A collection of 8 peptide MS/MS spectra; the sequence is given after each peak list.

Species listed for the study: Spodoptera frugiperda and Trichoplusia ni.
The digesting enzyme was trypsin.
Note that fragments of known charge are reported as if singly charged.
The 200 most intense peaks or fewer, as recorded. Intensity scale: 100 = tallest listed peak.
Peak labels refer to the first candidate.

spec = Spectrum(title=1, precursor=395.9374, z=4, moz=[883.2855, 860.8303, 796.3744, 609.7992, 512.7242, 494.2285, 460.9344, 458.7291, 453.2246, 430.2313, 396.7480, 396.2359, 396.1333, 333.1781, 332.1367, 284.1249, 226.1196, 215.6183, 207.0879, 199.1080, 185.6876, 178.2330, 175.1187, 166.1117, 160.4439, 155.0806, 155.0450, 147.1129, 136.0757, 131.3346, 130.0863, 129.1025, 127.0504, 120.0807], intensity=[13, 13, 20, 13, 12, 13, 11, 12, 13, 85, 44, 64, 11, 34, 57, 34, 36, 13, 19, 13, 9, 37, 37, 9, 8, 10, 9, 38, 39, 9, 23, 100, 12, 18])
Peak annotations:
120.08  immonium F
129.10  y1-H2O+
130.09  y1-NH3+
147.11  y1+
155.05  b2-NH3+
215.62  y4++
284.12  int. PGE
333.18  y3+
430.23  y4+
796.37  b7+
Best hit: GNKPDFHHAM[+15.9949]PGEK
Confidence: fairly high, 90%
Also possible: -
Mods: oxidation on M10
Formula: C68H101N21O21S
Error: +0.2 ppm
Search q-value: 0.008
Organism: Trichoplusia ni
Stretches of unproven order: G1-H7, H8-M10, G12-E13

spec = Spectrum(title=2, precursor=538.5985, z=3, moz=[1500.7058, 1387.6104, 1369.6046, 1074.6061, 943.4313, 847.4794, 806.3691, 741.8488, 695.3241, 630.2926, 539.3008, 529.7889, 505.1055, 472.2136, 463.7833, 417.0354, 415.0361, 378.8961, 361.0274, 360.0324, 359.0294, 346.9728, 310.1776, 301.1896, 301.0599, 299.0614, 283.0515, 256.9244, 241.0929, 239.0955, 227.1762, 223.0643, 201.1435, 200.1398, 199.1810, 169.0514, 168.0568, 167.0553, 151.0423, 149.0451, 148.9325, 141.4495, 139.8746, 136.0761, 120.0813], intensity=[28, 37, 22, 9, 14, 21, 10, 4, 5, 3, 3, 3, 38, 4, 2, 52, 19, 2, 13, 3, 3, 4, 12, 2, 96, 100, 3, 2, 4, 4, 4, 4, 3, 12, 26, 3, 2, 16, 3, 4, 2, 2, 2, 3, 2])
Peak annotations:
136.08  immonium Y
199.18  a2+
227.18  b2+
310.18  y2+
472.21  y7++
741.85  y12-H2O++
806.37  y6+
943.43  y7+
1369.60  y11-H2O+
1387.61  y11+
1500.71  y12+
Best hit: ILEESVHTEEHYK
Confidence: fairly high, 90%
Also possible: -
Mods: none
Formula: C71H108N18O25
Error: +0.2 ppm
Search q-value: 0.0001
Organism: Trichoplusia ni
Stretches of unproven order: E3-V6, T8-H11, Y12-K13

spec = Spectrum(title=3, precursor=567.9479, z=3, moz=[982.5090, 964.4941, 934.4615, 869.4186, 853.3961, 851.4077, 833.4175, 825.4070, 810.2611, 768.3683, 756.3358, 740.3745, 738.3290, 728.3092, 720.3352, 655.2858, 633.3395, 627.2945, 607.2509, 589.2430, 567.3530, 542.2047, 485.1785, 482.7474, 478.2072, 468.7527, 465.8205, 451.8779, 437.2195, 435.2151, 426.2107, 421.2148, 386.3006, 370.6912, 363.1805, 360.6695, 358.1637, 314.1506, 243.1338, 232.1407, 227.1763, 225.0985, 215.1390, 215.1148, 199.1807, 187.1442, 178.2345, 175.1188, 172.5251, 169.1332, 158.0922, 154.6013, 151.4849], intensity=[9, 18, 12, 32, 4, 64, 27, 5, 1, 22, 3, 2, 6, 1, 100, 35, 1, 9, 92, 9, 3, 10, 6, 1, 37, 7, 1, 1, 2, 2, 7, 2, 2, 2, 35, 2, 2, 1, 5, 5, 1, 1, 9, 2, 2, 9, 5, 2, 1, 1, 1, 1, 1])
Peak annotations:
158.09  y1-NH3+
175.12  y1+
187.14  int. LT-CO
199.18  int. IL-CO
215.11  y2-NH3+
215.14  int. LT
225.10  int. SH
227.18  int. IL
232.14  y2+
243.13  int. LE
360.67  y6++
363.18  y3+
426.21  b8-H2O++
435.22  b8++
478.21  y4+
482.75  b9-H2O++
485.18  b4+
542.20  b5+
589.24  y5-H2O+
607.25  y5+
627.29  a6+
655.29  b6+
720.34  y6+
740.37  a7+
768.37  b7+
833.42  y7+
851.41  b8-H2O+
869.42  b8+
934.46  y8+
964.49  b9-H2O+
982.51  b9+
Best hit: MSHEGILTILEDMGR
Confidence: high, 99%
Also possible: -
Mods: none
Formula: C71H120N20O24S2
Error: -0.4 ppm
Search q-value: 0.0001
Organism: Trichoplusia ni
Stretches of unproven order: M1-E4

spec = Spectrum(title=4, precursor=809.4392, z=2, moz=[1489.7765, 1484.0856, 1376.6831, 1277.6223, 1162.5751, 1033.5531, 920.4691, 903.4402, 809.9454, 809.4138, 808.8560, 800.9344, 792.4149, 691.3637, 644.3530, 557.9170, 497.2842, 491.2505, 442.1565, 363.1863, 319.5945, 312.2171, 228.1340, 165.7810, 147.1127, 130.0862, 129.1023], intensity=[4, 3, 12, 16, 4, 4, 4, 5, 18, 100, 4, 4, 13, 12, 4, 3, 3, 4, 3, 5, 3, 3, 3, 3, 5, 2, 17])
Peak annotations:
129.10  y1-H2O+
130.09  y1-NH3+
147.11  y1+
363.19  y3+
491.25  y4+
691.36  y6+
792.41  y7+
800.93  p-NH3++
903.44  y8-NH3+
920.47  y8+
1033.55  y9+
1277.62  y11+
1376.68  y12+
1489.78  y13+
Best hit: KLVDELQTSLQSEK
Confidence: high, 99%
Also possible: -
Mods: none
Formula: C69H120N18O26
Error: +1.1 ppm
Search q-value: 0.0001
Organism: Trichoplusia ni
Stretches of unproven order: D4-E5, S9-L10, S12-E13

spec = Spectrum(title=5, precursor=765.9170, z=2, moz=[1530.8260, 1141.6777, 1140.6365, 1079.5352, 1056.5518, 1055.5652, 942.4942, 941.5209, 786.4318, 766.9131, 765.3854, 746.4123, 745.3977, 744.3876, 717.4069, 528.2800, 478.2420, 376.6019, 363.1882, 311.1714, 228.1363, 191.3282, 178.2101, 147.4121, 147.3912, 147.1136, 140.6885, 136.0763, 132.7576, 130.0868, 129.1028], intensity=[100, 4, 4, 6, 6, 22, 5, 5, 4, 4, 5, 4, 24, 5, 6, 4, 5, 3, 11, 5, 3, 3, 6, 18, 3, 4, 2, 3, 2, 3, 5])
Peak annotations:
129.10  y1-H2O+
130.09  y1-NH3+
136.08  immonium Y
147.11  y1+
311.17  int. PVN
363.19  y3+
478.24  b4+
528.28  b10++
717.41  a7+
745.40  b7+
786.43  y7+
941.52  b9+
1055.57  b10+
1530.83  p+
Best hit: YGTRPAVPVNISEK
Confidence: fairly high, 90%
Also possible: -
Mods: none
Formula: C68H111N19O21
Error: -0.5 ppm
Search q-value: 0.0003
Organism: Trichoplusia ni
Stretches of unproven order: Y1-R4, P5-V7, P8-V9, S12-E13

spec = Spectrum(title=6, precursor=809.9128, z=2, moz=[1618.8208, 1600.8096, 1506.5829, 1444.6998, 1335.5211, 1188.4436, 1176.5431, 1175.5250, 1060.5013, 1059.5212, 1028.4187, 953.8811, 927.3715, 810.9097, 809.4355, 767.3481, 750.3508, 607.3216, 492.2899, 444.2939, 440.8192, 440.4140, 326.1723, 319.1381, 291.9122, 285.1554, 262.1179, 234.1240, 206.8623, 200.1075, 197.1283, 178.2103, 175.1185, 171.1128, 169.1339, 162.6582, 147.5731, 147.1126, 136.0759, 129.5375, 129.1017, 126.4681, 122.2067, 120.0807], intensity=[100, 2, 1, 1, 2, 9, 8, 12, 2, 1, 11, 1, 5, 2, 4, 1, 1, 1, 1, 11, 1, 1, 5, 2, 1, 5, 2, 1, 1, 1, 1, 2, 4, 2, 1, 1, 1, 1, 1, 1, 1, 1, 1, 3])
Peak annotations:
120.08  immonium F
175.12  y1+
234.12  a2+
262.12  b2+
444.29  y4+
1059.52  y9+
1060.50  b9+
1175.53  b10+
1444.70  b13+
1618.82  p+
Best hit: FNAAREELEDVGIR
Confidence: fairly high, 90%
Also possible: -
Mods: none
Formula: C69H111N21O24
Error: -0.0 ppm
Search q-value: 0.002
Stretches of unproven order: F1-N2, A3-R5, E6-E9, V11-I13

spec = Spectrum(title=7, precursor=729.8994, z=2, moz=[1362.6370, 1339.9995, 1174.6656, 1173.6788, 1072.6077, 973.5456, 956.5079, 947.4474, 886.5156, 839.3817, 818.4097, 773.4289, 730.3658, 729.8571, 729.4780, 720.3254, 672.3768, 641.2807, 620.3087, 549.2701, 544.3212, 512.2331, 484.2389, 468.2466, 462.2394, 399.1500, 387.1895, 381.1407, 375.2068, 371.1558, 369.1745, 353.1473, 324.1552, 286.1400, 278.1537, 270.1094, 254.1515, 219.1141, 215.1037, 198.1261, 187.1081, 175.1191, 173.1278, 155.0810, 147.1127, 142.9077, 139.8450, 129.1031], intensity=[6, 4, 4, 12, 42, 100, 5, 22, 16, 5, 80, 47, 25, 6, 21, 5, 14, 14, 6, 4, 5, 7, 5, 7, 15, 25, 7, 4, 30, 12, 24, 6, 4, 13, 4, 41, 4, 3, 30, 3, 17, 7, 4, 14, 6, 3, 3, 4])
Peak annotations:
175.12  y1+
187.11  a2+
215.10  b2+
286.14  b3+
369.17  b4-H2O+
387.19  b4+
468.25  b5-H2O+
544.32  y4+
672.38  y5+
773.43  y6+
886.52  y7+
956.51  y8-NH3+
973.55  y8+
1072.61  y9+
1173.68  y10+
Best hit: DVATVSITQQQIR
Confidence: high, 99%
Also possible: -
Mods: none
Formula: C61H107N19O22
Error: +0.3 ppm
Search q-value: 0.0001
Organism: Trichoplusia ni
Stretches of unproven order: D1-V2, Q10-I12

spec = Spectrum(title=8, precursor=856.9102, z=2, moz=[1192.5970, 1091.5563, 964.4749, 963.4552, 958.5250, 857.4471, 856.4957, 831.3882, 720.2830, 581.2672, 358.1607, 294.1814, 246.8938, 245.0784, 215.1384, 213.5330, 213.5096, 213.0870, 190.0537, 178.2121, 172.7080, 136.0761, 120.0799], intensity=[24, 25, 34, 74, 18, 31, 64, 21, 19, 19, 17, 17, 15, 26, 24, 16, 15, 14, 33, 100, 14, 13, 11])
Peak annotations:
120.08  immonium F
136.08  immonium Y
215.14  a2+
294.18  y2+
358.16  b3+
581.27  y5+
831.39  y7+
1091.56  y9+
1192.60  y10+
Best hit: ELDYTFLHLDGDFK
Confidence: fairly high, 90%
Also possible: -
Mods: none
Formula: C80H113N17O25
Error: -2.0 ppm
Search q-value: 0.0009
Organism: Trichoplusia ni
Stretches of unproven order: E1-D3, F6-L7, H8-L9, D10-D12, F13-K14